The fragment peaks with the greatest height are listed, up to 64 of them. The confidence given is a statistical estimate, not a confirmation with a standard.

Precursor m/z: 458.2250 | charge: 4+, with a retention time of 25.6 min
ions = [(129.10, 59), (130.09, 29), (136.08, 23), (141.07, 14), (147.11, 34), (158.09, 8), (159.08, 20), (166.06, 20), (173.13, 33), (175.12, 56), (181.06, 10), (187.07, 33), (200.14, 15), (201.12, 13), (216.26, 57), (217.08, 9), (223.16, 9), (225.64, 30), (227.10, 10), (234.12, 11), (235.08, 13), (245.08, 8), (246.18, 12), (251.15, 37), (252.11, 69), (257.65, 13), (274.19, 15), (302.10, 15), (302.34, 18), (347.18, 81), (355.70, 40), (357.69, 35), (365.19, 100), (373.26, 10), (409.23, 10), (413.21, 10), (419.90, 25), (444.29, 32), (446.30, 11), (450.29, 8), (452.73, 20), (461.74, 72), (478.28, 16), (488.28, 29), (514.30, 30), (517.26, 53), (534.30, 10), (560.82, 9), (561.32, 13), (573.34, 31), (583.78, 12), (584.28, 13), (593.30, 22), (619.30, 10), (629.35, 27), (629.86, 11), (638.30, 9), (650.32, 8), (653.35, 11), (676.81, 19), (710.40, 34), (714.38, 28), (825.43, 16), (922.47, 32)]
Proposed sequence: HNLIDADEPDHEAVVR - leaning, 70%; else HNLLDADEPDHEAVVR - doubtful, 30%
The sequence fits with Ile and with Leu.
Precursor neutral mass: 1828.871 Da
Annotation for the first candidate: 175.12 y(1) | 274.19 y(2) | 373.26 y(3) | 444.29 y(4) | 573.34 y(5) | 710.40 y(6) | 355.70 y(6)++ | 825.43 y(7) | 413.21 y(7)++ | 922.47 y(8) | 461.74 y(8)++ | 583.78 y(10)++ | 619.30 y(11)++ | 676.81 y(12)++ | 252.11 b(2) | 365.19 b(3) | 478.28 b(4) | 593.30 b(5) | 158.09 y(1)-NH3 | 452.73 y(8)-H2O++ | 517.26 y(9)-H2O++ | 235.08 b(2)-NH3 | 347.18 b(3)-H2O | 159.08 int(DA-CO) | 187.07 int(DA) | 217.08 int(DE-CO) | 227.10 int(EP) | 245.08 int(DE) | 302.10 int(DAD) | 584.28 y(10)++ 13C

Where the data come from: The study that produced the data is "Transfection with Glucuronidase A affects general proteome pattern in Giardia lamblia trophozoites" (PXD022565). Species sampled: Giardia duodenalis assemblage B. Sample conditions: strain: WBC6; material: trophozoites; genotype: wild type (untransfected); medium: modified TYI-S-33. enzyme=trypsin. How were the spectra acquired? On Q Exactive HF, using HCD.